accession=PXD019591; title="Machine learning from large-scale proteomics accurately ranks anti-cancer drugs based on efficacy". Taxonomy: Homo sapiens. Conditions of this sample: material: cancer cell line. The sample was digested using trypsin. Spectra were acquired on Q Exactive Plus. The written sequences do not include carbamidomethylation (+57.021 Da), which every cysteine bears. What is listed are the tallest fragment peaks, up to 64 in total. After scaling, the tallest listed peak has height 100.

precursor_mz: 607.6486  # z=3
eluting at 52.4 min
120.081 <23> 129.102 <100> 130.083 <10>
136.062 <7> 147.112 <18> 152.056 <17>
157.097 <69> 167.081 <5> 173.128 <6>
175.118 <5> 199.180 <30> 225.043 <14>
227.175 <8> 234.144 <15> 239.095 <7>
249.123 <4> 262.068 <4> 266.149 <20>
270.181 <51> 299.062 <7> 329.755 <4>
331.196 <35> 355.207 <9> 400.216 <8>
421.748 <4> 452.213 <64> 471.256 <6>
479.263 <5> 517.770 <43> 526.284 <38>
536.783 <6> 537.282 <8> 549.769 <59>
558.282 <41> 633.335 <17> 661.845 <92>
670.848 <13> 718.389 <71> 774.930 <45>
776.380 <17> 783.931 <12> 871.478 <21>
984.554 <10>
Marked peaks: none
Leading candidate: unknown
Neutral mass: 1819.924 Da